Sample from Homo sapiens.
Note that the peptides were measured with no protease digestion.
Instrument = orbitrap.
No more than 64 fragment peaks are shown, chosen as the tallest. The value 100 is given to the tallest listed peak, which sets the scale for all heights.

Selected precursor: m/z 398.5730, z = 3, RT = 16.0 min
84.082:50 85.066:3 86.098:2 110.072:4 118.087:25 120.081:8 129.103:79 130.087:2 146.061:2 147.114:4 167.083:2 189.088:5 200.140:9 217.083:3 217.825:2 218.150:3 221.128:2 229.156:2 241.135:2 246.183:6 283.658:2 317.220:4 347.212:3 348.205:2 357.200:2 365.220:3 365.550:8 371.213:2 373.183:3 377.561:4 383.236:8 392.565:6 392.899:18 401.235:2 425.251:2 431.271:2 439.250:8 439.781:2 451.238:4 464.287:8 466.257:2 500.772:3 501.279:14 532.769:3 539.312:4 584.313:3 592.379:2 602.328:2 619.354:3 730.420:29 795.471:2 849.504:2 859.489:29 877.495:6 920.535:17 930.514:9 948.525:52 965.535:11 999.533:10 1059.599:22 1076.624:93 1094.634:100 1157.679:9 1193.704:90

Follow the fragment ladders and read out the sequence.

The 3+ precursor ion, m/z 398.5730, has neutral mass 1192.697 Da.

y series from the C-terminal end, starting value H2O + H+ (19.018):
y1 118.087: +99.069 = V
y2 246.183: +128.096 = K
y3 317.220: +71.037 = A
y4 464.287: +147.067 = F
y5 592.379: +128.092 = K
Interval from the last y ion to the full peptide (MH+): 601.33 = a stretch that the mass alone does not identify

Reading the b ions from the N-terminus, with a proton (1.007) as the start:
b2 217.083: +216.076 = a gap consistent with C + L/I, or D + T, or E + S
b3 373.183: +156.100 = R
b4 501.279: +128.096 = K
b5 602.328: +101.049 = T
b6 730.420: +128.092 = K
b7 877.495: +147.075 = F
b8 948.525: +71.030 = A
b9 1076.624: +128.099 = K
Mass difference, last b ion to MH+ minus H2O: 99.07 = V

Result: <gap 216.076>RKTKFAKV, incomplete where a mass is shown.

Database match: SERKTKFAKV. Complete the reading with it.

SE weighs 216.075, for the gap of 216.076.
Its calculated mass is 1192.693 Da, and the precursor gives 1192.697.

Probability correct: 0.99
Peak labels:
- K-NH3 immonium, 84.082
- y1, 118.087
- F immonium, 120.081
- a2, 189.088
- int AK, 200.140
- b2, 217.083
- y2-NH3, 229.156
- y2, 246.183
- y3, 317.220
- y6^2, 347.212
- b6-NH3^2, 357.200
- b3, 373.183
- p-H2O^3, 392.565
- p-NH3^3, 392.899
- b7^2, 439.250
- y4, 464.287
- b8-NH3^2, 466.257
- b4, 501.279
- b5-H2O, 584.313
- y5, 592.379
- b5, 602.328
- b6, 730.420
- b7-H2O, 859.489
- b7, 877.495
- a8, 920.535
- b8-H2O, 930.514
- b8, 948.525
- b9-NH3, 1059.599
- b9, 1076.624
- p, 1193.704